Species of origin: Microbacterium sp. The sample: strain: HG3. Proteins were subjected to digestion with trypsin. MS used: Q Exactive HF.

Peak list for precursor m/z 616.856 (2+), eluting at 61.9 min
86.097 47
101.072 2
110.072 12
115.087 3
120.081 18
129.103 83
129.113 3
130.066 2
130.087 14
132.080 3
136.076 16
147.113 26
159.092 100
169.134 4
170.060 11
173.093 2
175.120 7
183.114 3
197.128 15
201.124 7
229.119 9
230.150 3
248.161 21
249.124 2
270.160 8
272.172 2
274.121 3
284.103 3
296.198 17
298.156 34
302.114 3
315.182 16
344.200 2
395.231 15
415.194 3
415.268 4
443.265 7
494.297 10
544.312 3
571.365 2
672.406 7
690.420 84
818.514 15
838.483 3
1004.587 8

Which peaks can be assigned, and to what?
147.113: y_1, 248.161: y_2, 395.231: y_3, 494.297: y_4, 690.420: y_6, 818.514: y_7, 1004.587: y_8, 229.119: b_2, 415.194: b_3, 838.483: b_7, 129.103: y_1-H2O, 130.087: y_1-NH3, 230.150: y_2-H2O, 672.406: y_6-H2O, 201.124: a_2, 169.134: internal-PV-CO, 197.128: internal-PV, 249.124: internal-FT, 274.121: internal-DW-CO, 296.198: internal-PVV, 302.114: internal-DW, 315.182: internal-WK, 443.265: internal-PVVF, 544.312: internal-PVVFT, 86.097: L/I immonium, 120.081: F immonium, 159.092: W immonium

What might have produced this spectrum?
LDWKPVVFTK [0.99]

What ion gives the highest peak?
Ion: W immonium. m/z: 159.092. Corresponds to the immonium ion of tryptophan.

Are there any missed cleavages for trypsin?
Zero missed sites.

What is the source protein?
Succinate dehydrogenase flavoprotein subunit (sdhA, A0A4Y4B7Z2, Microbacterium maritypicum), residues 584 to 593.

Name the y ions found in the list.
y1, y2, y3, y4, y6, y7 and y8.